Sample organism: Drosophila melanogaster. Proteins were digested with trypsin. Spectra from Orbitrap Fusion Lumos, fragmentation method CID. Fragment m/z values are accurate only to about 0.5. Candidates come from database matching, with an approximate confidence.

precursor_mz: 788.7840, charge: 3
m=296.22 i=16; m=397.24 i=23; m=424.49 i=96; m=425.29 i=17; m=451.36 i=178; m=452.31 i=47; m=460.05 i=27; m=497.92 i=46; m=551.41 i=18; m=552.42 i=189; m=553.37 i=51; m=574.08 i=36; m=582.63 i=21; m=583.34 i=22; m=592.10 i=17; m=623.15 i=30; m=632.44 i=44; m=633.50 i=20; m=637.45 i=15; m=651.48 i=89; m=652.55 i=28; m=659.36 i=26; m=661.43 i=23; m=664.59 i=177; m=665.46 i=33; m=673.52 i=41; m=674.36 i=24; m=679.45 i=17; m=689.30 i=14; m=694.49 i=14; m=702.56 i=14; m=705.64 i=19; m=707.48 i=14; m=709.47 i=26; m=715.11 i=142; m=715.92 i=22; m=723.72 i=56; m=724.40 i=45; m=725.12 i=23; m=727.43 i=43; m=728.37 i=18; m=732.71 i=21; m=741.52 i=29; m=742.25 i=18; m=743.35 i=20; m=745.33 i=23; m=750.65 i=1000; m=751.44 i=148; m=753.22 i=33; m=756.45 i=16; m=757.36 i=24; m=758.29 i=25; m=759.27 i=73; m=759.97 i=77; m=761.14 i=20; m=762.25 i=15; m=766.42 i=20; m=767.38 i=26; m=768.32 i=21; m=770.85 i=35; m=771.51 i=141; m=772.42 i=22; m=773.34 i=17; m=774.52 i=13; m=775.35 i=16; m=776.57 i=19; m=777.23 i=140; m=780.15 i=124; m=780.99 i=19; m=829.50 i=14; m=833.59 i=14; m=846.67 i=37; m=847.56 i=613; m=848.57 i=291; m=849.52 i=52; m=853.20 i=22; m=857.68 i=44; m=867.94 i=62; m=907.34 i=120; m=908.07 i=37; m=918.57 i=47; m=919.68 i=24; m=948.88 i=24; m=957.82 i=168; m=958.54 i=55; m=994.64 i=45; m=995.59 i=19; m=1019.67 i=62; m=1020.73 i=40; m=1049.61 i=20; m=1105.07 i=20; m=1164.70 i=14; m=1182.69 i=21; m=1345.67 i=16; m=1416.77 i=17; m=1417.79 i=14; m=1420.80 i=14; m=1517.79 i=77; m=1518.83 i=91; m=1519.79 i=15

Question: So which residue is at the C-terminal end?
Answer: Lysine (K).

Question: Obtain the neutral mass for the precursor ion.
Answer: 2363.330 Da [(m/z − 1.00728) × 3].

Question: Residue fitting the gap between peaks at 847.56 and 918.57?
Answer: The step is 71.01; alanine (A) has residue mass 71.04 and matches it.

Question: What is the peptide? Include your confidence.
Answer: [TMTpro]-TYSAPAVSTYTAPVVTK[TMTpro]
Probability: 99%

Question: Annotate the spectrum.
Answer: y4 or b12-H2O^2+ 750.65, y5 847.56, y5 M+1 848.57, y2 552.42, y1 451.36, b10-H2O^2+ 664.59, b16^2+ 957.82, b11-H2O^2+ 715.11, b15^2+ 907.34, y5^2+ 424.49, b12 M+1 1518.83, y3 651.48, b12 1517.79, y7 1019.67, y2 M+1 553.37, y1 M+1 452.31, y6 918.57, b7 994.64, b14^2+ 857.68, b4 727.43, b10^2+ 673.52, y7 M+1 1020.73, y3 M+1 652.55, b4-H2O 709.47, y6 M+1 919.68, b7 M+1 995.59, b4 M+1 728.37